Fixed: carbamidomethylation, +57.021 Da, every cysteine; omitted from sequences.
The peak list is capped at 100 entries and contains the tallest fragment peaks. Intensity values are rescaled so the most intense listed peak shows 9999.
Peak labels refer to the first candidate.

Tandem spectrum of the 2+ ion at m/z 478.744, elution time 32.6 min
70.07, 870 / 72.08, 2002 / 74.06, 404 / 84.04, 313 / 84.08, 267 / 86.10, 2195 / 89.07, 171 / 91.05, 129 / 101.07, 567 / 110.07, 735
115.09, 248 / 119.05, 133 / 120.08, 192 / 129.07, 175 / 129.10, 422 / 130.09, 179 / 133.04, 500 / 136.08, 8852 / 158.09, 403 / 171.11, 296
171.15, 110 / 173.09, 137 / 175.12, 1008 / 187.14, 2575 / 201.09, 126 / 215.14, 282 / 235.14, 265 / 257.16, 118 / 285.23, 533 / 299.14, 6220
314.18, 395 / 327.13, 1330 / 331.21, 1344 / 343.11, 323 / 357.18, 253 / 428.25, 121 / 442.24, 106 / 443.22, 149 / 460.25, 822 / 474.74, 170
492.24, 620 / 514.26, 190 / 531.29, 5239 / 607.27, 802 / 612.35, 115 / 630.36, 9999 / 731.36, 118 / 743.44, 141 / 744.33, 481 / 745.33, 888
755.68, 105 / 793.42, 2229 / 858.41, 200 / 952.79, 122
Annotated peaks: y1 +R at 175.12; y3 +GV at 331.21; y4 +E at 460.25; y5 +A at 531.29; y6 +V at 630.36; y7 +Y at 793.42; b2 +YY at 327.13; y1-NH3 at 158.09; y2-NH3 at 257.16; y3-NH3 at 314.18; y4-H2O at 442.24; y4-NH3 at 443.22; y5-NH3 at 514.26; y6-H2O at 612.35; a2 at 299.14; int(VA) at 171.11; int(AE-CO) at 173.09; int(AE) at 201.09; int(VAEG) at 357.18; imm(V) at 72.08; imm(E-H2O) at 84.04; imm(Y) at 136.08
Top candidate: YYVAEGVR
Chance of being right: 0.99
Mods: none
Theoretical neutral mass: 955.4763 Da
Intensity explained: 73%
Bonds covered: 6 of 7
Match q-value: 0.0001
Protein match: HEAT repeat protein (G4LVD2)
Protein positions: 318-325
Protein's organism: Schistosoma mansoni
Measured neutral mass: 955.473 Da
Order not shown by the fragments: G6-V7

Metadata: The sample is from Schistosoma mansoni. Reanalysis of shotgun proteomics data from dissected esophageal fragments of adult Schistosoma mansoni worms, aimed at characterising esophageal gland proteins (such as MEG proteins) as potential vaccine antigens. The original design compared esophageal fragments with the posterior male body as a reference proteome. Conditions of this sample: material: esophageal fragment of adult worm; time: adult, 45 days after mouse infection. Digestion of the proteins employed trypsin. Tandem mass spectra were obtained on Q Exactive HF.